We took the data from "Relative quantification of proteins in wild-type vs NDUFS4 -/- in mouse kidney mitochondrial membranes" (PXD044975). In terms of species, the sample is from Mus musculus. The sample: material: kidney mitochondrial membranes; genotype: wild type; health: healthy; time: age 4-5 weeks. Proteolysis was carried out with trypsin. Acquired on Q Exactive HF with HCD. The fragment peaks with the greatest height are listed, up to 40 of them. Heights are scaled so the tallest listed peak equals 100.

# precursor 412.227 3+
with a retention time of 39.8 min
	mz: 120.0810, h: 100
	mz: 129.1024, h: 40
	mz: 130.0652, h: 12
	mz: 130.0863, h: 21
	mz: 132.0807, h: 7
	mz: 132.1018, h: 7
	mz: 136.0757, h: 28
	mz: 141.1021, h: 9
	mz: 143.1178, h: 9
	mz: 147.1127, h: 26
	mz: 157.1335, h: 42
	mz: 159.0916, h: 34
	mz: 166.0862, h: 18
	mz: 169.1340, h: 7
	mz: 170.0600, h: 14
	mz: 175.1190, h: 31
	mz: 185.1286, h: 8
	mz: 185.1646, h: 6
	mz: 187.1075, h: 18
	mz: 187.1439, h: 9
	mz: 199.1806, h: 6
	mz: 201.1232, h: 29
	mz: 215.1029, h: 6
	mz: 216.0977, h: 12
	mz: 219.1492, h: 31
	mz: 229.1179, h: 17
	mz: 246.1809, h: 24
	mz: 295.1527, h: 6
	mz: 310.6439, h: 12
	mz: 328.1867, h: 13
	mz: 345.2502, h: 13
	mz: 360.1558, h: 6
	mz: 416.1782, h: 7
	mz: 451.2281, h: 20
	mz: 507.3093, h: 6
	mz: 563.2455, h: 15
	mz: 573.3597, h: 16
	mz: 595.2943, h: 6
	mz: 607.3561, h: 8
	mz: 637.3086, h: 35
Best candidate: DDKGFVDLVVK (99%)
Elemental formula: C56H91N13O18
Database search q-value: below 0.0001
Peptide ends: one end was not made by the enzyme
Stretches of unproven order: D1-G4, D7-L8
Assigned peaks: 120.0810 = Imm-F, 129.1024 = y(1)-H2O, 130.0863 = y(1)-NH3, 147.1127 = y(1), 246.1809 = y(2), 328.1867 = internal-VDL, 345.2502 = y(3), 416.1782 = b(4), 563.2455 = b(5), 573.3597 = y(5)